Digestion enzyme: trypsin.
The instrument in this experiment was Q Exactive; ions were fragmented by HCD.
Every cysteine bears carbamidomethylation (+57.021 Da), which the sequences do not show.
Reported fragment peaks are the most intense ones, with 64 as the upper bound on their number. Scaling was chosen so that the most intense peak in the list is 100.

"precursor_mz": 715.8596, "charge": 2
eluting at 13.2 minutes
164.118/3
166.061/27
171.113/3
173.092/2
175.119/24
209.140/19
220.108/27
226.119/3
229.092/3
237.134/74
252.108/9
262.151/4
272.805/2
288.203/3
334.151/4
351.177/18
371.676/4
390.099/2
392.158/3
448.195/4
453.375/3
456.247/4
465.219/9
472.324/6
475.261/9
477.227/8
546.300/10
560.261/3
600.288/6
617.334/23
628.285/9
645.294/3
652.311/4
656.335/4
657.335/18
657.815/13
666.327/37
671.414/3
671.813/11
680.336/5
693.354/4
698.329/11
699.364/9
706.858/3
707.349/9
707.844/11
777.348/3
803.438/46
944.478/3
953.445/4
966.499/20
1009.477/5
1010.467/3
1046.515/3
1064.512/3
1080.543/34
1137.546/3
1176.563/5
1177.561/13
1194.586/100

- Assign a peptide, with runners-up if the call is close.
  VHNNYSVAASVNR, 99%

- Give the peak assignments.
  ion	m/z
int VA	171.113
y1	175.119
a2	209.140
int NN	229.092
b2	237.134
int HN	252.108
b3-NH3	334.151
b3	351.177
int NNY	392.158
b4-NH3	448.195
b4	465.219
y4	475.261
y5	546.300
a5	600.288
y6	617.334
b5	628.285
y12-NH3++	657.815
y12++	666.327
prec-H2O++	706.858
prec-NH3++	707.349
prec-NH3++ M+1	707.844
y8	803.438
y9	966.499
y10	1080.543
y11-NH3	1177.561
y11	1194.586

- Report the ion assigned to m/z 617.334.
  The ion observed at m/z 617.334 is y6. It represents the last 6 residues (AASVNR), charge 1+.

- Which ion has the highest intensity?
  The m/z 1194.586 peak is y11, meaning the last 11 residues (NNYSVAASVNR), charge 1+.